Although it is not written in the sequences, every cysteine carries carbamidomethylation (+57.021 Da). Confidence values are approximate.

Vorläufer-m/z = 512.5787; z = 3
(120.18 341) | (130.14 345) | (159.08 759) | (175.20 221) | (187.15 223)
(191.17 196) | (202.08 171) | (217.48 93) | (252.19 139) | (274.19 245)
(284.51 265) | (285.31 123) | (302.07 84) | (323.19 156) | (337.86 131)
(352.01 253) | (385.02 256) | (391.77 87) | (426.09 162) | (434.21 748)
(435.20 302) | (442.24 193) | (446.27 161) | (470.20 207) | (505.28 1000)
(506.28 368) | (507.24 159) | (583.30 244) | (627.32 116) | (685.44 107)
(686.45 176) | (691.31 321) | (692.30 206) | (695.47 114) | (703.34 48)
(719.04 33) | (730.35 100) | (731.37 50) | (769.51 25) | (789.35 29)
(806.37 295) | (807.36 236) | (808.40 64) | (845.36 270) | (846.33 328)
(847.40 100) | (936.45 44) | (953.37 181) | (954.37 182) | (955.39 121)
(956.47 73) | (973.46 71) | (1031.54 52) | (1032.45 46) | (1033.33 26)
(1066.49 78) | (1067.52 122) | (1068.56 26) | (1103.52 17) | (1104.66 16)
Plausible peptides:
  FANHLFDWACVR: 99%
PTMs: only the fixed ones
Molecular formula: C71H98N20O17S
Precursor error: +0.2 ppm
Intensity explained: 55%
Bond coverage: 8 of 11
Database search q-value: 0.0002
Measured neutral mass: 1534.714 Da
Fragment assignments: y4 505.28; imm. W 159.08; y3 434.21; y4 M+1 506.28; imm. F 120.18; y5 691.31; y3 M+1 435.20; y6 806.37; b7 845.36; y2 274.19; b5 583.30; y1 175.20; b4 470.20; a2 191.17; a4 442.24; y7 953.37; b6 730.35; y8 1066.49; b8 1031.54; b6 M+1 731.37; y7-NH3 936.45; y6-NH3 789.35

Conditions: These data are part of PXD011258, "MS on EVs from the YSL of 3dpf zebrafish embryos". Species: Danio rerio. Digestion of the proteins employed trypsin. Which instrument and fragmentation? LTQ Orbitrap and HCD. MS2 resolution: low (0.5 m/z tolerance).